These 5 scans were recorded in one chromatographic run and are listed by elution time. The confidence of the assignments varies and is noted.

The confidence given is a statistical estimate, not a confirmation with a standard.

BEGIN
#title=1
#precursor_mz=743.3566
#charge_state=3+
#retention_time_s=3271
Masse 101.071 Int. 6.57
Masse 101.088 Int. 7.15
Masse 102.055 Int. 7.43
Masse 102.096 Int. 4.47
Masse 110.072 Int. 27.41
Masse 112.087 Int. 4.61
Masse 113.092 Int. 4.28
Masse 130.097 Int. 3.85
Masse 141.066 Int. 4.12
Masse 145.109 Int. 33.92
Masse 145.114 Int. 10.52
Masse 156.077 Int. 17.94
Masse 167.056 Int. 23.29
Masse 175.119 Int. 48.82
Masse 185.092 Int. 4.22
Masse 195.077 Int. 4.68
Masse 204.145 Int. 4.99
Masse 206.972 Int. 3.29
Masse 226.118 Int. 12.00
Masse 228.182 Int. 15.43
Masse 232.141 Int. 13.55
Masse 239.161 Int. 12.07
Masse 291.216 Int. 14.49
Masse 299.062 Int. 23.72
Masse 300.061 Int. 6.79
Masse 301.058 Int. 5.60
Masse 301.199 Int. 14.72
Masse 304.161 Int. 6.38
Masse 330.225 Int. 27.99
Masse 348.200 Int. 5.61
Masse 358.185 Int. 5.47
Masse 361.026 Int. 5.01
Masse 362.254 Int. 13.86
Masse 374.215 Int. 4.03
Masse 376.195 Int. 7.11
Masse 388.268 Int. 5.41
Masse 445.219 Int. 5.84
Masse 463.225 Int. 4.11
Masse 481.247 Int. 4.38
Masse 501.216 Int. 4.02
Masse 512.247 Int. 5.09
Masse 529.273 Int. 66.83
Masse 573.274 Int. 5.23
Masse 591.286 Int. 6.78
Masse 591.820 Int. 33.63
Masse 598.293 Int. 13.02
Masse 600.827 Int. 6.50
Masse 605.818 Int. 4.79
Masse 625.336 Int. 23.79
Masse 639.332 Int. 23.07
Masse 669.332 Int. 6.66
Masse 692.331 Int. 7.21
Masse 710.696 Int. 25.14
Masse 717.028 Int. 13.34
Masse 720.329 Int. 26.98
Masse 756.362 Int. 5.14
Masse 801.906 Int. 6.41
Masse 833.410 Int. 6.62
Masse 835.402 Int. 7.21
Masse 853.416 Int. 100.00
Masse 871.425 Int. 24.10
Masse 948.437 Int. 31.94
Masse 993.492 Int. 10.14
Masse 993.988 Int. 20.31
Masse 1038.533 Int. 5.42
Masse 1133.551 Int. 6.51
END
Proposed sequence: (+144.10)-SGSSQELDGK(+144.10)PSAS(+79.97)PQER (prob. 99%)
Formula: C82[13C]6H147N26[15N]2O37P; Monoisotopic mass: 2227.0362 Da; From protein: Serine/arginine repetitive matrix protein 2 (Srrm2, Q8BTI8); Protein positions: 1495-1512; Protein's organism: Mus musculus
Assigned peaks: y8-H3PO4 (853.416) | y4 (529.273) | y1 (175.119) | cleaved tag (145.109) | y10-H3PO4++ (591.820) | b8 (948.437) | internal GK(+144.10) (330.225) | b6 (720.329) | p-H3PO4+++ (710.696) | b10++ (639.332) | b1 (232.141) | y5-H3PO4 (598.293) | internal PQ (226.118) | immonium E (102.055) | a6 (692.331) | b3 (376.195) | b5 (591.286) | y6-H3PO4 (669.332) | b7 (833.410) | immonium Q (101.071) | y2 (304.161) | b4-H2O (445.219) | a3 (348.200) | b3-H2O (358.185) | b5-H2O (573.274) | y7-H3PO4 (756.362) | y4-NH3 (512.247) | a1 (204.145) | immonium R-NH3 (112.087) | internal PS (185.092) | b4 (463.225)

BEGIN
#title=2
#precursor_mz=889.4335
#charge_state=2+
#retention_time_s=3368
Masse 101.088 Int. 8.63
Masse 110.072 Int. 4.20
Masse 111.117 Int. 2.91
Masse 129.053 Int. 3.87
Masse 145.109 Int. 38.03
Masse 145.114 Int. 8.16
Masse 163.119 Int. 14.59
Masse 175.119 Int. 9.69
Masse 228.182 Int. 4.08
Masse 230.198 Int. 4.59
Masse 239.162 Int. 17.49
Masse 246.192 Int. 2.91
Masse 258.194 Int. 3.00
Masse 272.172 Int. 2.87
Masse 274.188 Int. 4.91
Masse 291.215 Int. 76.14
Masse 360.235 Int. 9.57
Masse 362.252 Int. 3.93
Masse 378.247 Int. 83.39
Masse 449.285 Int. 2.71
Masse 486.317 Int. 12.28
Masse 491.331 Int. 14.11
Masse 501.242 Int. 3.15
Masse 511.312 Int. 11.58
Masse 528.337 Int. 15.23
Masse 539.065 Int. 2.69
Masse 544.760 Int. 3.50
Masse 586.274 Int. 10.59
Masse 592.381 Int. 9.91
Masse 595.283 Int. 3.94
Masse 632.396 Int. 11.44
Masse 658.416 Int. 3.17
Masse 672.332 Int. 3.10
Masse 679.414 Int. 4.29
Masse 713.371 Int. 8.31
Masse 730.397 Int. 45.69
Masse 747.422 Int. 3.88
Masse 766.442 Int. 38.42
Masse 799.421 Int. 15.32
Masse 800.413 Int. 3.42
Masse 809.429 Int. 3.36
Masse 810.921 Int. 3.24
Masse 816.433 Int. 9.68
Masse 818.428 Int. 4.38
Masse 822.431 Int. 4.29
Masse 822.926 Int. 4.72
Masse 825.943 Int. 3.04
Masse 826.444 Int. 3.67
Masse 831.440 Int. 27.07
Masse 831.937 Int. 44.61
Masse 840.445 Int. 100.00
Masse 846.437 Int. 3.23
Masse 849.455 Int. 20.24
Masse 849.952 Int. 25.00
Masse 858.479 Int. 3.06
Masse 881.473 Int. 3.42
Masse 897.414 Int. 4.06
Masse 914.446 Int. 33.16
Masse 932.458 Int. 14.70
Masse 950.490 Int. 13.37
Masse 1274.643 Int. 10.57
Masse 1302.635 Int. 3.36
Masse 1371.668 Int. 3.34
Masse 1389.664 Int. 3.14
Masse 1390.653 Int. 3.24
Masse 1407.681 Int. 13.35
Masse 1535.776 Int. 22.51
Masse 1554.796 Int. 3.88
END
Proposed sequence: (+144.10)-LNRSDS(+79.97)DSSTLSK(+144.10) (prob. 98%)
Formula: C63[13C]6H121N20[15N]2O30P; Monoisotopic mass: 1776.8499 Da; From protein: Protein KIBRA (Wwc1, Q5SXA9); Protein positions: 934-946; Protein's organism: Mus musculus
Assigned peaks: p-H3PO4++ (840.445) | y2 (378.247) | y1 (291.215) | b5 (730.397) | y6 (766.442) | cleaved tag (145.109) | b7-H3PO4 (914.446) | b6-H3PO4 (799.421) | b3 (528.337) | y3 (491.331) | y8-H3PO4 (950.490) | b3-NH3 (511.312) | y4 (592.381) | y2-H2O (360.235) | b5-NH3 (713.371) | y1-NH3 (274.188) | a1 (230.198) | y5 (679.414) | b10-H3PO4++ (595.283) | b9-H3PO4++ (544.760) | y7 (881.473) | b11-H3PO4 (1302.635) | b8-H3PO4++ (501.242) | b12-H3PO4 (1389.664) | b1 (258.194)

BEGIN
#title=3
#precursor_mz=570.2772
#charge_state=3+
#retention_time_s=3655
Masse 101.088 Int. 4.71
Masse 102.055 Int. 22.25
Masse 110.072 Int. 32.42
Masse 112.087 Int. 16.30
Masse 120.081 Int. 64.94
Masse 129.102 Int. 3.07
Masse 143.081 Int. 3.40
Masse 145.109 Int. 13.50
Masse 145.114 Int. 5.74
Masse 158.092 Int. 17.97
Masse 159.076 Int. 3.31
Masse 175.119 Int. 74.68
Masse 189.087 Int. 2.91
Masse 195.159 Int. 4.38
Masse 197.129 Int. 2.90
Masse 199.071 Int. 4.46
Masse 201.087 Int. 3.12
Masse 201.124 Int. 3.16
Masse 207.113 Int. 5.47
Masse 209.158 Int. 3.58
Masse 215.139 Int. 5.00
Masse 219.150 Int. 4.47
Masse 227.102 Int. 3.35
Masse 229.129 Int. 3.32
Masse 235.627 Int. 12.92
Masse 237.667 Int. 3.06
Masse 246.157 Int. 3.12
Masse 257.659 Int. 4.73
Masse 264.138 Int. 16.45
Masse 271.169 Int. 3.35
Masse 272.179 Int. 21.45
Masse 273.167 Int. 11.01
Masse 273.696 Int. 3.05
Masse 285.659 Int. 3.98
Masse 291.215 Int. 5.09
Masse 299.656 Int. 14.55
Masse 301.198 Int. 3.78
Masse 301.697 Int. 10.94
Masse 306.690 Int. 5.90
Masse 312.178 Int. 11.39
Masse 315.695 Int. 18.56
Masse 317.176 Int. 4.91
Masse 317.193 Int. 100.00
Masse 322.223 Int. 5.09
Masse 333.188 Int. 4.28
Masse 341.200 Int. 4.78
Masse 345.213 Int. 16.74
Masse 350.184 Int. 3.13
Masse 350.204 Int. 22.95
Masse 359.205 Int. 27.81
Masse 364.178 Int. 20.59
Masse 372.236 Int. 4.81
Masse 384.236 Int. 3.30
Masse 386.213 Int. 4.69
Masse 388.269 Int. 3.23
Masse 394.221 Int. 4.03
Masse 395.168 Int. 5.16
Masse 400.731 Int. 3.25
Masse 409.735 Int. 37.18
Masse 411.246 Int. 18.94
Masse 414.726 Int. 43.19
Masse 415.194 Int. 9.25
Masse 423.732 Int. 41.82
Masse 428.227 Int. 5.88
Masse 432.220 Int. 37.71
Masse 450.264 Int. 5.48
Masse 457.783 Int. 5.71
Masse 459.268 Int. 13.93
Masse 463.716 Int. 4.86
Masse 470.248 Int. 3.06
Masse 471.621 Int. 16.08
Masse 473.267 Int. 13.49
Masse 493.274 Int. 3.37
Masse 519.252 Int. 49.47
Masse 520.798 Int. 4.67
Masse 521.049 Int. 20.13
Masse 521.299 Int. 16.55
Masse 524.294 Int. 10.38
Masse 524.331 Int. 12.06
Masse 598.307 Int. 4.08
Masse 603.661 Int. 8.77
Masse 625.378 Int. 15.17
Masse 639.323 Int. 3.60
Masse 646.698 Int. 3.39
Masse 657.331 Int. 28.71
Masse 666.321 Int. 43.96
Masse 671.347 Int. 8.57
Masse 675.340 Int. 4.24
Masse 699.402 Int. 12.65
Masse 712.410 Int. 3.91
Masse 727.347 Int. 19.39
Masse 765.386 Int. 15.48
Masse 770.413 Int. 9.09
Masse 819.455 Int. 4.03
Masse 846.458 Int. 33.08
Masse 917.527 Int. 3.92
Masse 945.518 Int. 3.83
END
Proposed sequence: (+144.10)-K(+144.10)GS(+79.97)SSEVFSDAAR (prob. 85%); or (+144.10)-K(+144.10)GSS(+79.97)SEVFSDAAR (prob. 15%)
Localization is not certain.
Formula: C63[13C]6H114N19[15N]2O27P; Monoisotopic mass: 1707.8073 Da; From protein: Rho GTPase-activating protein 21 (Arhgap21, Q6DFV3); Protein positions: 916-928; Protein's organism: Mus musculus
Assigned peaks, taking the likeliest candidate: y3 (317.193) | y1 (175.119) | immonium F (120.081) | y5 (519.252) | y6 (666.321) | b6-H3PO4++ (423.732) | y4 (432.220) | b6-H3PO4 (846.458) | immonium E (102.055) | b3-H3PO4++ (272.179) | b4-H3PO4++ (315.695) | y1-NH3 (158.092) | immonium R-NH3 (112.087) | y7 (765.386) | cleaved tag (145.109) | b7-H3PO4++ (473.267) | y4-NH3 (415.194) | b6-H2O++ (463.716) | b7-H3PO4 (945.518) | b1++ (209.158) | internal AA (143.081) | y2-NH3 (229.129) | y2 (246.157) | b2++ (237.667)

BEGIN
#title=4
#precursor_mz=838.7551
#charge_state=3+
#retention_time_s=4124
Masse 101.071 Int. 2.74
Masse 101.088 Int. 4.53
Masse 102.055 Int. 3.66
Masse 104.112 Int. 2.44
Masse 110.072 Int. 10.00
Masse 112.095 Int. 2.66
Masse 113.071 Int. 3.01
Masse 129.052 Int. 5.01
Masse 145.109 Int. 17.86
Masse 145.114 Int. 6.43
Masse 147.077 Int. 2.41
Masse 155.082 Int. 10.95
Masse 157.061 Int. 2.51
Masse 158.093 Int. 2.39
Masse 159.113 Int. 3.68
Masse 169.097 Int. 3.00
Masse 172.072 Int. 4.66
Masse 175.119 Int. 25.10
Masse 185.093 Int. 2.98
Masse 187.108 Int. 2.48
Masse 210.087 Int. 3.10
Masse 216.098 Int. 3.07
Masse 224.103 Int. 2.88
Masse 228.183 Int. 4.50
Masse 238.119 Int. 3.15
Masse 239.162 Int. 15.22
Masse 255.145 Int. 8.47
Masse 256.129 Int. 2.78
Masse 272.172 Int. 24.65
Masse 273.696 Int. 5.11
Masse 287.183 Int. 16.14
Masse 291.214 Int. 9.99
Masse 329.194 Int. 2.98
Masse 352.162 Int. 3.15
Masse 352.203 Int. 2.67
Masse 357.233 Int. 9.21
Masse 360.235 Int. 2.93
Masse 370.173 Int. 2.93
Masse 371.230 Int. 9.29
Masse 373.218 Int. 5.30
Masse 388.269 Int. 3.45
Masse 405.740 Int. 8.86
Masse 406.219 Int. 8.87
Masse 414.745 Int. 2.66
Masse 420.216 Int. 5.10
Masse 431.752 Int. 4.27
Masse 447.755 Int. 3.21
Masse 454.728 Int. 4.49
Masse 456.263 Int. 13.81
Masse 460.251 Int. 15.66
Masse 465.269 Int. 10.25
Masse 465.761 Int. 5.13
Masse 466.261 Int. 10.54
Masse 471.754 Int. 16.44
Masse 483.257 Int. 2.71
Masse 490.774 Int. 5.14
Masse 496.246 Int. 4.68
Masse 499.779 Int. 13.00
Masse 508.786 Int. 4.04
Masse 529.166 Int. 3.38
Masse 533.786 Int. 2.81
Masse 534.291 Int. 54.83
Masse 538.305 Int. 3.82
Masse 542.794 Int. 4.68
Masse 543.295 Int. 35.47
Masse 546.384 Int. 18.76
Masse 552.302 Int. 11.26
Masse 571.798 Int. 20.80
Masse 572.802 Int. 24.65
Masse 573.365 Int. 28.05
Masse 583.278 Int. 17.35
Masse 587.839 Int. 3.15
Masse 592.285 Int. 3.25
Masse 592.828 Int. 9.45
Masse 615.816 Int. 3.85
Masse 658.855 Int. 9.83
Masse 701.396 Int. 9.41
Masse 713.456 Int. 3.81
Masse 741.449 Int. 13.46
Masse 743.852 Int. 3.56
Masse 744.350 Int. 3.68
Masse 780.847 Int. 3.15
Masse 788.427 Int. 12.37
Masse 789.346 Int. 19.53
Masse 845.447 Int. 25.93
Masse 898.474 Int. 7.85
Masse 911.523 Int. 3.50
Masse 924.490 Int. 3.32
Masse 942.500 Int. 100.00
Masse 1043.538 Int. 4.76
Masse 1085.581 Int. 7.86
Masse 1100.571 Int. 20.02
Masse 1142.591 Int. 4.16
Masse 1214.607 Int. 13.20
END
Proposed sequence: (+144.10)-SK(+144.10)S(+79.97)PASTSSVNGTPGSQLSTPR (prob. 85%); or (+144.10)-S(+79.97)K(+144.10)SPASTSSVNGTPGSQLSTPR (prob. 15%)
Localization is not certain.
Formula: C95[13C]6H173N30[15N]2O40P; Monoisotopic mass: 2513.2366 Da; From protein: Serine/threonine-protein kinase DCLK1 (Dclk1, Q9JLM8); Protein positions: 305-326; Protein's organism: Mus musculus
Assigned peaks, taking the likeliest candidate: y9 (942.500) | b3-H3PO4 (573.365) | y8 (845.447) | y1 (175.119) | y2 (272.172) | y11 (1100.571) | cleaved tag (145.109) | y9++ (471.754) | b3-H3PO4++ (287.183) | y4 (460.251) | b5-H3PO4 (741.449) | y12 (1214.607) | y7 (788.427) | b9-H3PO4++ (552.302) | internal PG (155.082) | b7-H3PO4++ (465.269) | b11-H3PO4++ (658.855) | y6 (701.396) | b5-H3PO4++ (371.230) | y2-NH3 (255.145) | y3 (373.218) | b5++ (420.216) | y10 (1043.538) | internal NG (172.072) | b6-H2O++ (454.728) | b8-H3PO4++ (508.786) | internal SV-CO (159.113) | y9-H2O (924.490) | b9-H2O++ (592.285) | internal PAS-H2O (238.119) | internal SQ (216.098) | internal PA (169.097) | internal NGTP (370.173) | internal PAS (256.129) | immonium Q (101.071) | internal PGSQL (483.257) | b6-H3PO4++ (414.745) | internal SV (187.108) | y1-NH3 (158.093)

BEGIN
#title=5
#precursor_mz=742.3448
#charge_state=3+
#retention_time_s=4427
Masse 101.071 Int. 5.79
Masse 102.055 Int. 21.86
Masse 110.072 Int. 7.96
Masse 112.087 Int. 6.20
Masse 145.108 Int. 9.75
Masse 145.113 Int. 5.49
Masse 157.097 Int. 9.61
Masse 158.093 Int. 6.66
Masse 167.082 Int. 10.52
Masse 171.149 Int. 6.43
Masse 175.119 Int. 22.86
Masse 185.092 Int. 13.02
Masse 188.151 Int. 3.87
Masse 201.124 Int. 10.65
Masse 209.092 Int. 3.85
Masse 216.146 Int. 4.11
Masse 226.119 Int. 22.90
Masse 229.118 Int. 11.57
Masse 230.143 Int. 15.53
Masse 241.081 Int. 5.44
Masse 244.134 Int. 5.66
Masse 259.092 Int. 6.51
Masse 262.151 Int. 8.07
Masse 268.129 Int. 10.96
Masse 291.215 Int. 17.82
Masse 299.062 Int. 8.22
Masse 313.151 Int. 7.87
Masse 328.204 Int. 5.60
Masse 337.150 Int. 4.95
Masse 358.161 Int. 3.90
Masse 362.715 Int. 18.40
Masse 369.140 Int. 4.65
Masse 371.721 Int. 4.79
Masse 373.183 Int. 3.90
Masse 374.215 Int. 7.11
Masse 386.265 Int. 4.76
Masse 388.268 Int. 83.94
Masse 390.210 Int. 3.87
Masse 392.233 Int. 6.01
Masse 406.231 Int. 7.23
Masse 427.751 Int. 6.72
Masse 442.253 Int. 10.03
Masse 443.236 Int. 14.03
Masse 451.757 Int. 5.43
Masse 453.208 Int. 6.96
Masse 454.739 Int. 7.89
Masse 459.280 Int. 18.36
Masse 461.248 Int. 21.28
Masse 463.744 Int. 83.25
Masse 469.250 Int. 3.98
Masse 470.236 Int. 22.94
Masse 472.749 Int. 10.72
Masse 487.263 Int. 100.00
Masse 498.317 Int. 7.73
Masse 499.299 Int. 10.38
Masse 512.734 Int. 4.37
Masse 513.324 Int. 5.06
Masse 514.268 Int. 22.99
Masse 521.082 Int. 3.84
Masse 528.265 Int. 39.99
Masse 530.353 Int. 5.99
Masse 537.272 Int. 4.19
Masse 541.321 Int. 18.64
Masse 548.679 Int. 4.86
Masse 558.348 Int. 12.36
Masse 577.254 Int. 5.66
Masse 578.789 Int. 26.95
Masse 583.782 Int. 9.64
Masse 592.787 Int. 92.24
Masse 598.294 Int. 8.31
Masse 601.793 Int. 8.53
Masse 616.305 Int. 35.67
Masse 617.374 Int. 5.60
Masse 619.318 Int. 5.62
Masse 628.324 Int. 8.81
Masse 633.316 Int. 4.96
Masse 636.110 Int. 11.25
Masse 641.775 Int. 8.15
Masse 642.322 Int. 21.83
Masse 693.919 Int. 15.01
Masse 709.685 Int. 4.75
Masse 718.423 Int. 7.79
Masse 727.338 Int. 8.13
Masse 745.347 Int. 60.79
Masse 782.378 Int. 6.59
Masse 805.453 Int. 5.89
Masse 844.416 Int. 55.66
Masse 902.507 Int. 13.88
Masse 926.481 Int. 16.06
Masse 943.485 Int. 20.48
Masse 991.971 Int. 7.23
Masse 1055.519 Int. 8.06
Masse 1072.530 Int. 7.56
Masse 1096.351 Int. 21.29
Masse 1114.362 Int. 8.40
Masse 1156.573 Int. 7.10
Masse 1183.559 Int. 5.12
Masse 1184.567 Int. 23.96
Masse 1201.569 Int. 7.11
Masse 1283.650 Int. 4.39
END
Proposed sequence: (+144.10)-ASRVPS(+79.97)SDEEVVEEPQSR (prob. 75%); or (+144.10)-ASRVPSS(+79.97)DEEVVEEPQSR (prob. 25%)
Localization is not certain.
From protein: 182 kDa tankyrase-1-binding protein (Tnks1bp1, P58871); Protein positions: 1606-1623; Protein's organism: Mus musculus
Assigned peaks, taking the likeliest candidate: y4 (487.263) | b10-H3PO4++ (592.787) | b8-H3PO4++ (463.744) | y6 (745.347) | y7 (844.416) | b9-H3PO4++ (528.265) | y5 (616.305) | b10-H3PO4 (1184.567) | y4-NH3 (470.236) | internal PQ (226.119) | y1 (175.119) | immonium E (102.055) | b11-H3PO4++ (642.322) | y8 (943.485) | b4-NH3 (541.321) | b6-H3PO4++ (362.715) | b3 (459.280) | b8-H3PO4 (926.481) | b3++ (230.143) | b4 (558.348) | internal EV (229.118) | internal EV-CO (201.124) | b3-NH3 (442.253) | cleaved tag (145.108) | y5-H2O (598.294) | b10++ (641.775) | y6-H2O (727.338) | y2 (262.151) | b9-H3PO4 (1055.519) | internal PQS (313.151) | y9 (1072.530) | b7-H3PO4++ (406.231) | y10 (1201.569) | y1-NH3 (158.093) | internal EE (259.092) | immonium R-NH3 (112.087) | a4 (530.353) | immonium Q (101.071) | b9++ (577.254) | y4++ (244.134) | b5++ (328.204) | internal EE-H2O (241.081) | y10-H2O (1183.559) | p-H3PO4+++ (709.685) | b8++ (512.734) | b1 (216.146) | y4-H2O (469.250) | internal EEV (358.161) | y3 (390.210) | a1 (188.151)

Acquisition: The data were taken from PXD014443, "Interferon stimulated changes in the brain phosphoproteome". This one is from Mus musculus. Urea/thiourea lysis, reduction/alkylation, trypsin digestion, 4-plex iTRAQ labelling, phosphopeptide enrichment into single, multi and non-phosphorylated pools, offline HILIC fractionation (10 fractions), DDA on Q Exactive Plus. Recorded for this sample: material: primary astrocytes; extract: singly phosphorylated peptides; fraction: 2. Digest: trypsin.